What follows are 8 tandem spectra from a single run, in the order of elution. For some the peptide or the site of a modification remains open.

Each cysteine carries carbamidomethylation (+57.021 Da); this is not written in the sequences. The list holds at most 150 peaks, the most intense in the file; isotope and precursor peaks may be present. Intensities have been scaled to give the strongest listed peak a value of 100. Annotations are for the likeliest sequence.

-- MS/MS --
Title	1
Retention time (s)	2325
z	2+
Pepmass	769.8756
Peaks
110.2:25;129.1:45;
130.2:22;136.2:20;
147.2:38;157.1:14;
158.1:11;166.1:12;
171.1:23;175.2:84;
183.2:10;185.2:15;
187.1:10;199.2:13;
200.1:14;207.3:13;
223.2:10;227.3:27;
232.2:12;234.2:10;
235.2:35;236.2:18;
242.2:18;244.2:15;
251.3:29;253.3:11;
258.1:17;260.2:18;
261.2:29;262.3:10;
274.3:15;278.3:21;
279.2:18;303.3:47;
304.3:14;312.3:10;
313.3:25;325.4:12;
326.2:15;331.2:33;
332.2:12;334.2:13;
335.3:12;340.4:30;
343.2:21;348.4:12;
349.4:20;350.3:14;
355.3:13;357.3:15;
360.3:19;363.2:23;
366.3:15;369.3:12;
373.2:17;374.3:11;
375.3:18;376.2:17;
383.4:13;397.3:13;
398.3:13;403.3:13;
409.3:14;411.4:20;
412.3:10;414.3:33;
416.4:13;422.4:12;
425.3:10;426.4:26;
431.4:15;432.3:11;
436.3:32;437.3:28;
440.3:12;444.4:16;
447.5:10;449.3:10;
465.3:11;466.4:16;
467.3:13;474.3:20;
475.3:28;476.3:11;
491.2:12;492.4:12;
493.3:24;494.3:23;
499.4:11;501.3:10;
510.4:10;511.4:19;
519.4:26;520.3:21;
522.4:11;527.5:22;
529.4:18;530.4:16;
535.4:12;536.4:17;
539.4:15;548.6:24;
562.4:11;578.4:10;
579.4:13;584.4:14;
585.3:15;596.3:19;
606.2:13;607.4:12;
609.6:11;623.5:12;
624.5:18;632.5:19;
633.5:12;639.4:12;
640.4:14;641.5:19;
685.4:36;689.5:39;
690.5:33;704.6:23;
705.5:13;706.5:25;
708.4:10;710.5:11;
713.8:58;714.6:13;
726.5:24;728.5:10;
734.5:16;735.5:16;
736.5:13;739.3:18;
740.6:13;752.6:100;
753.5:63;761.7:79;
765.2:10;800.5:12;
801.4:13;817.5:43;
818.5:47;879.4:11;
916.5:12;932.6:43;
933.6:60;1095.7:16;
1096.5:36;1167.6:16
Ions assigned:
ion	m/z
y1	175.2
y2	303.3
y3	432.3
y4	519.4
y5	632.5
y6	689.5
y7	817.5
y8	932.6
y9	1095.7
b2	171.1
b3	258.1
b4	373.2
b5	444.4
y1-H2O	157.1
y3-H2O	414.3
b4-H2O	355.3
prec-NH3^2	761.7
Y immonium	136.2
Peptide: IGSDAYN[Deamidated]QGLSEKR
Estimated probability: 0.80
Also possible: IGSDAYNQ[Deamidated]GLSEKR [0.15]

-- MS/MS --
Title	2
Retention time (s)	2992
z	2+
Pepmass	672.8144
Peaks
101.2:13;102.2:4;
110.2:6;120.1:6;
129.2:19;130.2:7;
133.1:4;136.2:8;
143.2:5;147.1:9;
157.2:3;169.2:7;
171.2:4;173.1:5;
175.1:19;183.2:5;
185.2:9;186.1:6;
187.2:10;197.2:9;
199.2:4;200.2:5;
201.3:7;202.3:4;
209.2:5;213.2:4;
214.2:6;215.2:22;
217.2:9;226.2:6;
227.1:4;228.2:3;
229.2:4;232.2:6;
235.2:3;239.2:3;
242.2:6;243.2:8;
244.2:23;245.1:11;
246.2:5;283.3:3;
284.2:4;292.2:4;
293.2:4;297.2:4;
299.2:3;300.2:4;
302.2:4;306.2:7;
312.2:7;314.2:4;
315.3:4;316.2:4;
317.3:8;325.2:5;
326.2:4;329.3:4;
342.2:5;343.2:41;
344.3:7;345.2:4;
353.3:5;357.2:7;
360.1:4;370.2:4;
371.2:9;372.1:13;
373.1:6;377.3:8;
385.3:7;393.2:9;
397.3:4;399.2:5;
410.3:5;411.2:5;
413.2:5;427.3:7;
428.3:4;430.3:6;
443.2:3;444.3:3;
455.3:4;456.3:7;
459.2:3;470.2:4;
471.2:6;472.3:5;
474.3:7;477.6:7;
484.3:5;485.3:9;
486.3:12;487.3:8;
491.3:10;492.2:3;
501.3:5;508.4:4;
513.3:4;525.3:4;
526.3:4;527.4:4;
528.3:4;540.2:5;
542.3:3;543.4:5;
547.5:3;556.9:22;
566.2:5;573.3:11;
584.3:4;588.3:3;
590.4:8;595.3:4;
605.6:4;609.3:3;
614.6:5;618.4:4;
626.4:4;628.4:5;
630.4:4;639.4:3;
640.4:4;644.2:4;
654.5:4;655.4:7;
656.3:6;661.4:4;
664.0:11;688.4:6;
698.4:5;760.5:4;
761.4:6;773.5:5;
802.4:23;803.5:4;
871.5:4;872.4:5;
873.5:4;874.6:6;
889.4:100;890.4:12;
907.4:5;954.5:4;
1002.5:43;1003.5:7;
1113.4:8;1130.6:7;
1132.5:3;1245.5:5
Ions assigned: none made
Peptide: unidentified

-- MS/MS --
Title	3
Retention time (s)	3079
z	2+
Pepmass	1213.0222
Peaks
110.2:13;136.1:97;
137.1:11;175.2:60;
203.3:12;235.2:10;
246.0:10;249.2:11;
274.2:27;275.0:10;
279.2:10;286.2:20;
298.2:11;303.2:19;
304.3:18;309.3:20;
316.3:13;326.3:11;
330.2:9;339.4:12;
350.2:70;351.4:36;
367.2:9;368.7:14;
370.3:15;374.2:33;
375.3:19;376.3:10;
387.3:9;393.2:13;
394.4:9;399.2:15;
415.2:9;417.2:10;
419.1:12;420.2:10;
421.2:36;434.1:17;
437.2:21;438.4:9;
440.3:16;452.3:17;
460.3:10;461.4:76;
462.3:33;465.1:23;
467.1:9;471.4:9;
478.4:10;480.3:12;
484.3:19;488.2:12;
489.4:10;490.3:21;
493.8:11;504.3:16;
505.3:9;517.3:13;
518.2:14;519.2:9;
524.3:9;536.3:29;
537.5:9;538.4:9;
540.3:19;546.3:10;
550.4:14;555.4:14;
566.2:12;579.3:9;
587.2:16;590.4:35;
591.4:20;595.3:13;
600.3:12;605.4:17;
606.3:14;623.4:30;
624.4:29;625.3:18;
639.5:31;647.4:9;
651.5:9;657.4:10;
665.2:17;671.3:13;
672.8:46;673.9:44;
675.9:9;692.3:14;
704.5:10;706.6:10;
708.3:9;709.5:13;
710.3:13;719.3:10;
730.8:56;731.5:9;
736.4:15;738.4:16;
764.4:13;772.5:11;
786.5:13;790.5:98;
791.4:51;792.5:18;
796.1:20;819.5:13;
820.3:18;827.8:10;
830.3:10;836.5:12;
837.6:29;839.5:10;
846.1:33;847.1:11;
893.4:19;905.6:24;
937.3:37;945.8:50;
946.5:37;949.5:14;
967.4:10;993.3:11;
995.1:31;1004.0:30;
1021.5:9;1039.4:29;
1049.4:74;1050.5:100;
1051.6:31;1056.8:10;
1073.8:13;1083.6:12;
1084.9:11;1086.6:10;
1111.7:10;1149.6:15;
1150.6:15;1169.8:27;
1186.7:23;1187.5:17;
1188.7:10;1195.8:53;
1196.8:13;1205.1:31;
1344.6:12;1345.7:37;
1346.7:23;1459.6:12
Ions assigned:
ion	m/z
y1	175.2
y2	303.2
y3	374.2
y4	461.4
y5	590.4
y7	790.5
y8	905.6
y10	1049.4
y11	1186.7
y13	1344.6
y13^2	672.8
y14	1459.6
y14^2	730.8
y18^2	945.8
b3	350.2
b4	421.2
b5	536.3
b6	623.4
b7	736.4
b8	837.6
y2-NH3	286.2
b5-H2O	518.2
b6-H2O	605.4
b8-H2O	819.5
a4	393.2
a6	595.3
a7	708.3
H immonium	110.2
Y immonium	136.1
y4 M+1	462.3
b5 M+1	537.5
y7 M+1	791.4
y11 M+1	1187.5
Peptide: ADYADSLTEN[Deamidated]GTHGSDSLESAQR
Estimated probability: 0.98
Molecular formula: C97H149N29O44; Monoisotopic mass: 2424.0313 Da; Bond coverage: 17 of 22

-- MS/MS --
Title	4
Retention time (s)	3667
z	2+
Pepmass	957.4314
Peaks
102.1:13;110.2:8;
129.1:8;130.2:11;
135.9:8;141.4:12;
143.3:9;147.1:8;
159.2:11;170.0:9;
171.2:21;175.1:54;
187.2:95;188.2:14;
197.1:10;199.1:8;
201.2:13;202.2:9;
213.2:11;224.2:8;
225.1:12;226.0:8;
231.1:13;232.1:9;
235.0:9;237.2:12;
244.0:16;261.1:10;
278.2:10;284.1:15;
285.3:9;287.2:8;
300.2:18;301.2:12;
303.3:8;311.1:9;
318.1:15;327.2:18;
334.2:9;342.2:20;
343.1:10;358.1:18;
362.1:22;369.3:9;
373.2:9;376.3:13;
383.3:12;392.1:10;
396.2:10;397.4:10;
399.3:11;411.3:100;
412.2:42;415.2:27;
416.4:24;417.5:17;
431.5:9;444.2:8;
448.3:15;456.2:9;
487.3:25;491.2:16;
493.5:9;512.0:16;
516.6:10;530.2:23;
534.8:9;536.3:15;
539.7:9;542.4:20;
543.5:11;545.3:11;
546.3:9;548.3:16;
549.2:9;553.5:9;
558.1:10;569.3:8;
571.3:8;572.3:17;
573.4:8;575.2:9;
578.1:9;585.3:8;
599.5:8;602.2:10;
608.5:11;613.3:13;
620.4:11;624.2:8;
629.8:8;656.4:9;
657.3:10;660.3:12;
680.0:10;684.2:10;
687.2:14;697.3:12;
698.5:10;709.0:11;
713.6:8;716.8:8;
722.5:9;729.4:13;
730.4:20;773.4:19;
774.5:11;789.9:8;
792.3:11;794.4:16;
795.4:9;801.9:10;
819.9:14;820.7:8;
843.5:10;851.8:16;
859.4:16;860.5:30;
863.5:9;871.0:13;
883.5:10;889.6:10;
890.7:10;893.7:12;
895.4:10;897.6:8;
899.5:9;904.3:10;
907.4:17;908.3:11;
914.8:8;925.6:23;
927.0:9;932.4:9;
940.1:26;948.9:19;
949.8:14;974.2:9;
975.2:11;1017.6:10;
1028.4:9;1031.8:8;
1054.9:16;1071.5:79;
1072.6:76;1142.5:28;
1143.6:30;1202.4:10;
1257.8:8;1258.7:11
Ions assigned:
ion	m/z
y1	175.1
y2	303.3
y4	487.3
y6	730.4
y7	859.4
y9	1071.5
y10	1142.5
b3	300.2
b2-H2O	225.1
b6-H2O	657.3
Peptide: ELGEMDD[Dehydrated]APDENEALKR
Estimated probability: 0.70
Also possible: ELGEMD[Dehydrated]DAPDENEALKR [0.15]

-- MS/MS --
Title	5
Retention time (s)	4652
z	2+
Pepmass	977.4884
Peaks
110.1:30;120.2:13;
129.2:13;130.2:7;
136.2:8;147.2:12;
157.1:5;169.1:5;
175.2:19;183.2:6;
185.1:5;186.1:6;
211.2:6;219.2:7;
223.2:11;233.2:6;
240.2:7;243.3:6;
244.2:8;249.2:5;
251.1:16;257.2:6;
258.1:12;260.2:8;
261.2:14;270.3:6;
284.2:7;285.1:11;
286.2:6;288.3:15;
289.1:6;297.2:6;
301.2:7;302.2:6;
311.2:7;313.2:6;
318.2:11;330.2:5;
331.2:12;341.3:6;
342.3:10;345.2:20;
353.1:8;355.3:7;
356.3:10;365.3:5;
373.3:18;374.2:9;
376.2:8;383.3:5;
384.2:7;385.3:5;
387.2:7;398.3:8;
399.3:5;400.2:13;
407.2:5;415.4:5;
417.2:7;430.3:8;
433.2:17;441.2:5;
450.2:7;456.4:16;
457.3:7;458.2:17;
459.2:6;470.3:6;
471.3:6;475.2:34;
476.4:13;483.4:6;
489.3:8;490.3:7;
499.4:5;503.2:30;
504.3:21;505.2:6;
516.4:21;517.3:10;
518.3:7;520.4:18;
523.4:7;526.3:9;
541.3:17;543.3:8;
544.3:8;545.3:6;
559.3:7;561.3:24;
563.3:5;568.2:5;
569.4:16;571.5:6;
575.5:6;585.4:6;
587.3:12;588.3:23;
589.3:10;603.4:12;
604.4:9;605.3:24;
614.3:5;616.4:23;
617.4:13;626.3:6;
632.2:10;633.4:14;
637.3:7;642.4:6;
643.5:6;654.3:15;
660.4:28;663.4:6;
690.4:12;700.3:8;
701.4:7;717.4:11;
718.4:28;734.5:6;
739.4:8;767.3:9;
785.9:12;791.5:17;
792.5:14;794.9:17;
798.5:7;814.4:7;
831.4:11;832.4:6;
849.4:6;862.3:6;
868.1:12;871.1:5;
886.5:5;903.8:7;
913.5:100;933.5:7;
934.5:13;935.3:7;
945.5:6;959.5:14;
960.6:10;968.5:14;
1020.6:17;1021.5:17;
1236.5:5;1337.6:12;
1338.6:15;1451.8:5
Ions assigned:
ion	m/z
y1	175.2
y4	516.4
y5	663.4
y6	791.5
y9	1020.6
y12	1337.6
y15^2	868.1
b2	219.2
b4	503.2
b5	616.4
b6	717.4
b8	933.5
y1-H2O	157.1
y2-H2O	288.3
y4-NH3	499.4
y8-H2O	945.5
a4	475.2
a5	588.3
H immonium	110.1
Peptide: FAFHITTDGGDKFPLMR at M+1
Estimated probability: 0.99
Molecular formula: C90H133N23O24S; Monoisotopic mass: 1951.9615 Da; Bond coverage: 9 of 16; Source protein: Putative thymidylate kinase (SPN3US_0100, G5DEJ3); Residues: 170-186

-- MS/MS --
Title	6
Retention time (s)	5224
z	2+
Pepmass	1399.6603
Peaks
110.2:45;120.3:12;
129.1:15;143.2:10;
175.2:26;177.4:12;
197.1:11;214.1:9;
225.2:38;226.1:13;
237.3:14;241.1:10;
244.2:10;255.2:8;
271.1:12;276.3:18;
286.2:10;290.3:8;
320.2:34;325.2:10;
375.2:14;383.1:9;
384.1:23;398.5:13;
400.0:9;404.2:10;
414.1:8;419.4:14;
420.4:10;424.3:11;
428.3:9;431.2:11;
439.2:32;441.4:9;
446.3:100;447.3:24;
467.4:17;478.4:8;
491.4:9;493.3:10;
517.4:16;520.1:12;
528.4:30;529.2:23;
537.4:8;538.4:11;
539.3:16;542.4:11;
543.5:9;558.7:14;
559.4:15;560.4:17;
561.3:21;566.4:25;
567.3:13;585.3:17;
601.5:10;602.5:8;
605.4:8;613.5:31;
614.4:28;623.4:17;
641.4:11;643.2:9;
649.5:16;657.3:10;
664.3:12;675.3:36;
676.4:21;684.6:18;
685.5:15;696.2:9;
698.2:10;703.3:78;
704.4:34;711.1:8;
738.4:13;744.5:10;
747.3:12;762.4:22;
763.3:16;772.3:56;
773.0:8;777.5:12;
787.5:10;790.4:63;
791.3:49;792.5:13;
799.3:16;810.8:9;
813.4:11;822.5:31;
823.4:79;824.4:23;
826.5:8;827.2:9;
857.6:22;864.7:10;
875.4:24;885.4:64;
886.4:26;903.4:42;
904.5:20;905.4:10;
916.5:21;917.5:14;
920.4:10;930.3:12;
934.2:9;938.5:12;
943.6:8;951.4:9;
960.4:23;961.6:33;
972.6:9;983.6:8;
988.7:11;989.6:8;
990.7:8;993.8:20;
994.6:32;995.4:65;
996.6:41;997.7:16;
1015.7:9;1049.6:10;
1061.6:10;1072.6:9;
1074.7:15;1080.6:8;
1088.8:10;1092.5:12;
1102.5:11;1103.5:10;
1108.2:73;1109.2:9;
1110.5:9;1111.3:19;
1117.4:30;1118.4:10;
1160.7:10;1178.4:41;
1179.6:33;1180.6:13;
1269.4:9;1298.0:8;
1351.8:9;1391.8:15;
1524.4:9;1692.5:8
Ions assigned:
ion	m/z
y1	175.2
y2	276.3
y3	375.2
y4	446.3
y5	561.3
y7	823.4
y8	938.5
y9	995.4
y10	1110.5
b3	320.2
b5	566.4
b6	703.3
b7	790.4
b8	903.4
b9	960.4
b11	1178.4
y10-H2O	1092.5
b7-H2O	772.3
b8-H2O	885.4
a4	439.2
a6	675.3
a8	875.4
a7 or y14^2	762.4
H immonium	110.2
y4 M+1	447.3
b6 M+1	704.4
y7 M+1	824.4
b8-H2O M+1	886.4
b8 M+1	904.5
y9 M+1	996.6
b11 M+1	1179.6
Peptide: FDGFVHSIGFAPGDQLDGDYVN[Deamidated]AVTR
Estimated probability: 0.90
Molecular formula: C126H180N32O41; Monoisotopic mass: 2797.2984 Da; Bond coverage: 16 of 25

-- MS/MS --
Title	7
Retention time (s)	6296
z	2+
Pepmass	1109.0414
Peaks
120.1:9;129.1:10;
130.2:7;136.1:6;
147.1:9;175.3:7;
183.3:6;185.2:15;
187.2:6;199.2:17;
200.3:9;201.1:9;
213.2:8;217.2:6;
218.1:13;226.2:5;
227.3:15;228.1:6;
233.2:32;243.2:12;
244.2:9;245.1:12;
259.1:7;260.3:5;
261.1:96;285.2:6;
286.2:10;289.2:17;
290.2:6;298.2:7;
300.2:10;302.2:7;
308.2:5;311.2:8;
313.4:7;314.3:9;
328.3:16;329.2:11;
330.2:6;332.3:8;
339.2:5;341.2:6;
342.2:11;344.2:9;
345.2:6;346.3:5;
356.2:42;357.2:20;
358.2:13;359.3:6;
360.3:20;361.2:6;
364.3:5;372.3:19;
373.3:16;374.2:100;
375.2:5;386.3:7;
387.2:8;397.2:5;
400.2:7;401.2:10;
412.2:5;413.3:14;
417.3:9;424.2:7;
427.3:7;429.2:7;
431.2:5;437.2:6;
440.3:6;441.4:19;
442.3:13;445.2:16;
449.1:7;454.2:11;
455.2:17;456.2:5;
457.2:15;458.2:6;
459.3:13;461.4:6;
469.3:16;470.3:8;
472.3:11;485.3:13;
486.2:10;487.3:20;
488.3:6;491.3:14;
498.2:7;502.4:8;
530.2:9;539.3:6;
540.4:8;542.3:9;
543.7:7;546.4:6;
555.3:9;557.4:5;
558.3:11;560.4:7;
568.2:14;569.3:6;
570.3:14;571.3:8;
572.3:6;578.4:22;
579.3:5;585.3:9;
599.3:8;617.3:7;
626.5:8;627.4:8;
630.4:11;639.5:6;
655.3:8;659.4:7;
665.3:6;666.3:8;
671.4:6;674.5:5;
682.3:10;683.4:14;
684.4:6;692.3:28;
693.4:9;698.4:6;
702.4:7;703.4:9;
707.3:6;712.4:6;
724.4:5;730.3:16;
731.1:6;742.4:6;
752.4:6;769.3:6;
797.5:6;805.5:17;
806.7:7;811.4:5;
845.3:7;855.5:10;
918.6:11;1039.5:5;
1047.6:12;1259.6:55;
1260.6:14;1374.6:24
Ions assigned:
ion	m/z
y1	147.1
y2	218.1
y3	289.2
y4	360.3
y5	491.3
y6	578.4
y7	692.3
y8	805.5
y9	918.6
y10	1047.6
y12	1259.6
y12^2	630.4
y13	1374.6
b2	261.1
b3	374.2
b4	487.3
b5	558.3
b7	730.3
y1-H2O	129.1
y4-H2O	342.2
y6-H2O	560.4
b2-H2O	243.2
b3-H2O	356.2
b4-H2O	469.3
b5-H2O	540.4
b6-H2O	655.3
b7-H2O	712.4
a2	233.2
a4	459.3
a5	530.2
a7	702.4
y4 M+1	361.2
b3 M+1	375.2
b4 M+1	488.3
y6 M+1	579.3
y7 M+1	693.4
y12 M+1	1260.6
Peptide: EMLIADGIDPN[Deamidated]ELLNSMAAAK
Estimated probability: 0.95
Molecular formula: C94H157N23O34S2; Monoisotopic mass: 2216.0705 Da; Bond coverage: 17 of 20

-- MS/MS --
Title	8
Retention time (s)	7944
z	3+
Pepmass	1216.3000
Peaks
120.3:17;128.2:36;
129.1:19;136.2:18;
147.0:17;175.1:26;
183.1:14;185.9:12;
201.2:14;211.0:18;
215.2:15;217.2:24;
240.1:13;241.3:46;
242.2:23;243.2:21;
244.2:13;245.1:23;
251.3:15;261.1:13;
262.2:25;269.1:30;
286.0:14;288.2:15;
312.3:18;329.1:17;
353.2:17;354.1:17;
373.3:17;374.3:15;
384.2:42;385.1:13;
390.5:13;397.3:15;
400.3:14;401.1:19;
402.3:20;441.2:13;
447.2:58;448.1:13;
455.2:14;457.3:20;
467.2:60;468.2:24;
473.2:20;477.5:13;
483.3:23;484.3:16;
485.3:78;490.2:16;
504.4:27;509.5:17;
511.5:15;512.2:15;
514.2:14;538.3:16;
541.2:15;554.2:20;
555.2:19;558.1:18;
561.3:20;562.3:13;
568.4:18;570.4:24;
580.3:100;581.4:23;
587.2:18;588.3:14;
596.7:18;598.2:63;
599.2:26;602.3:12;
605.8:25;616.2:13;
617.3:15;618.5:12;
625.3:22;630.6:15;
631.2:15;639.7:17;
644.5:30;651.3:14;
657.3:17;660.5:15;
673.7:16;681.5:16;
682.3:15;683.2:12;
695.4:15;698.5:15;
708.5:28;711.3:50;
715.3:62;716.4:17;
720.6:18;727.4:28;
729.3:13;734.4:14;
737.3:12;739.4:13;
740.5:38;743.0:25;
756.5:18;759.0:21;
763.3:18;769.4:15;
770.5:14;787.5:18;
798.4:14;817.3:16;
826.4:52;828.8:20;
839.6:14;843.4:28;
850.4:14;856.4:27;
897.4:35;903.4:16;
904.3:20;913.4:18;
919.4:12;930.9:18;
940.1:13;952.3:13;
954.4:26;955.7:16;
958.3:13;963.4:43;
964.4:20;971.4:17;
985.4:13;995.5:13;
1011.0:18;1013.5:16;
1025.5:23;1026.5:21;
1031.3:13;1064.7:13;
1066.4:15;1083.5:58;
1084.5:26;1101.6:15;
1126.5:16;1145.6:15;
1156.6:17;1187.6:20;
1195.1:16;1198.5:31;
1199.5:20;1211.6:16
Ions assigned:
ion	m/z
y1	175.1
y2	288.2
y4	473.2
y5	587.2
y6	715.3
y9	1026.5
y10	1083.5
y11	1198.5
y14^2	740.5
y18^2	963.4
b2	269.1
b3	384.2
b4	485.3
b5	598.2
b6	711.3
b7	826.4
b8	897.4
b10	1025.5
y4-H2O	455.2
b4-H2O	467.2
b5-H2O	580.3
a1	128.2
b9 or y18-H2O^2	954.4
b4-H2O M+1	468.2
b5-H2O M+1	581.4
b5 M+1	599.2
y6 M+1	716.4
y11 M+1	1199.5
Peptide: [Acetyl]-IIDTLIDAGANALELGVPFSDPLADGPTIQNANLR
Estimated probability: 0.90
Molecular formula: C161H260N42O54; Monoisotopic mass: 3645.8890 Da; Bond coverage: 18 of 34

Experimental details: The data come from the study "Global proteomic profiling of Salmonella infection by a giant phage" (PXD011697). The biological source of the sample is Salmonella phage SPN3US. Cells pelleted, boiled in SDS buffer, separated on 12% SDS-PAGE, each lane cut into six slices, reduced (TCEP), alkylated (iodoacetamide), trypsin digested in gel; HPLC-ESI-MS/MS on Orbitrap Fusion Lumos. Peptides were produced with trypsin as the protease. Acquisition instrument: Orbitrap Fusion Lumos. Fragment tolerance: 0.5 m/z.